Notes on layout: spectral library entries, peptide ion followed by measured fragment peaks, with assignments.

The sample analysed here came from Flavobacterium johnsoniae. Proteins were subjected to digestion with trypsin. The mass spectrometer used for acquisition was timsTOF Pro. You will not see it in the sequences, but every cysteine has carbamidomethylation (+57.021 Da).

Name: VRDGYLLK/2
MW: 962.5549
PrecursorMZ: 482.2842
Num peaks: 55
256.175 3 b2
260.183 5
260.196 5 y2
282.150 5
338.693 5
354.181 1 b3-NH3
371.200 2 b3
383.262 3
386.203 3
386.250 2
412.203 2
428.222 3 b4
429.225 3
435.184 2
436.189 2
445.250 3
446.237 1
450.199 2
453.323 1
464.275 3
475.271 2
487.189 2
530.238 1
546.266 5
547.262 3
563.294 13 a5
574.251 2 b5-NH3
575.284 1
575.303 1
590.299 2
591.290 67 b5
597.697 1
655.397 2
659.339 2
661.366 2
676.380 74 a6
676.453 1
680.227 1
687.353 2 b6-NH3
688.354 3
703.400 2
704.373 100 b6
708.394 8 y6
709.330 3
710.009 1
710.393 1
714.074 1
751.410 2
773.459 2
789.469 46
817.456 35 b7
835.499 7
836.469 4
946.534 6
964.564 34
Confidence: 98%

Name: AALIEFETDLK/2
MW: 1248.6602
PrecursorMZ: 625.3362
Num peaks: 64
211.143 9
228.178 7
243.111 8
253.103 2
298.209 6 internal-ALI
315.201 5
341.248 10
341.257 5
346.124 3 internal-ETD
356.219 5 internal-LIE
369.247 7 b4
409.216 5
414.122 3
477.199 8
498.287 12 b5
502.299 4
505.227 4
515.232 4
519.290 8
569.291 5
572.317 5
580.300 5
586.213 3
587.221 4
595.311 5
600.313 3
605.317 15 y5
606.280 5
616.833 7 precursor-NH3(2+)
622.241 6
676.379 5
682.376 7
689.305 5
708.335 2
717.306 3
719.334 3
735.316 10
752.379 49 y6
753.405 8
753.429 12
754.677 1
757.355 10
761.361 6
774.397 3 b7
808.447 8
815.504 2
825.461 3
848.411 4
864.422 4
881.431 100 y7
882.726 1
884.448 4
925.494 6
959.478 3
977.321 2
978.495 6
981.082 4
994.506 26 y8
995.544 3
996.558 6
1019.534 3
1107.599 10 y9
1108.618 3
1128.578 2
Confidence: 99%

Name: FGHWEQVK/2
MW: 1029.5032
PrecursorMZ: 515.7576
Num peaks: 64
240.096 11
326.152 7
341.216 14
342.155 13 b3
361.652 10
362.140 8
375.250 14
410.161 14
413.716 12 y6(2+)
414.215 41
427.164 8
428.707 14
430.230 13
435.174 10
442.726 18
450.223 15
450.714 13
472.169 14
487.220 16
487.696 19
499.750 14
502.253 11
504.281 8
506.755 15 precursor-H2O(2+)
528.235 22 b4
537.233 7
544.262 11
561.275 7
573.310 8
577.253 40
583.257 8
604.215 11
623.312 7
629.300 11
640.259 13
644.300 11
656.334 11
657.291 15 b5
668.335 11
672.287 8
674.325 8
680.311 17
689.360 100 y5
691.363 23
706.305 9
718.392 10
737.390 7
766.332 11
767.335 12 b6-H2O
785.320 9
785.342 12 b6
786.343 30
808.407 8 y6-H2O
819.382 30
826.412 9 y6
826.435 9
835.486 12
856.405 23 a7
883.444 17 y7
884.392 7 b7
885.405 12
886.484 7
889.485 9
916.457 16
Confidence: 99%